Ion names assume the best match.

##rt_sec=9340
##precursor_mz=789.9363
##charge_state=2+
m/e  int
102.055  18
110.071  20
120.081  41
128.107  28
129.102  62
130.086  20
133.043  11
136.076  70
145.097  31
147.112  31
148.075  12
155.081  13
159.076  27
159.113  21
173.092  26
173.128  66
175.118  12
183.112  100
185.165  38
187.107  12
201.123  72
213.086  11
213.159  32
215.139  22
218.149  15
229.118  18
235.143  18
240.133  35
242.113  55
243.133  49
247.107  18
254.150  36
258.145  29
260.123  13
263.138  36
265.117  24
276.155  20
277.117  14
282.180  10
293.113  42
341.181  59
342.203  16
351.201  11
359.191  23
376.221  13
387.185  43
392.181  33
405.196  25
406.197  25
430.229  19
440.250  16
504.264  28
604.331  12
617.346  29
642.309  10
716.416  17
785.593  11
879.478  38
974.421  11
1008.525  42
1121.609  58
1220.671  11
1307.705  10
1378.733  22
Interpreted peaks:
mz,ion
147.112,y1
276.155,y2
405.196,y3
504.264,y4
617.346,y5
716.416,y6
879.478,y7
1008.525,y8
1121.609,y9
1220.671,y10
1307.705,y11
1378.733,y12
201.123,b2
359.191,b4
129.102,y1-H2O
130.086,y1-NH3
258.145,y2-H2O
387.185,y3-H2O
183.112,b2-H2O
254.150,b3-H2O
341.181,b4-H2O
173.128,a2
145.097,int(TA-CO)
155.081,int(TA-H2O)
159.076,int(AS)
159.113,int(SV-CO)
173.092,int(TA)
185.165,int(VL-CO)
187.107,int(SV)
213.159,int(VL)
215.139,int(LE-CO)
229.118,int(VE)
235.143,int(YV-CO)
242.113,int(TAS-H2O)
243.133,int(LE)
260.123,int(TAS)
263.138,int(YV)
265.117,int(EY-CO)
293.113,int(EY)
342.203,int(VLE)
376.221,int(YVL)
392.181,int(EYV)
406.197,int(LEY)
102.055,immonium E
136.076,immonium Y
Ranked matches: {"VTASVLEYVLVEEK": "99%"}
PTMs: none | Error: +1.8 ppm | Bonds covered: 12 of 13 | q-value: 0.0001 | Source protein: Hypoxia up-regulated protein 1 (Bm5992, A0A0H5SB56) | Protein positions: 295-308 | Protein's organism: Brugia malayi | Residues the ladder does not order: V1-T2

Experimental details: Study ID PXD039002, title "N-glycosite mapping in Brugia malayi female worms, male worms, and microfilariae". Sample organism: Brugia malayi. Sample details: material: whole worms; time: adult male; treatment: PNGase F deglycosylation in 18O water; extract: total tryptic peptides (no enrichment). Protein digestion was performed with trypsin. The spectra were recorded on Q Exactive.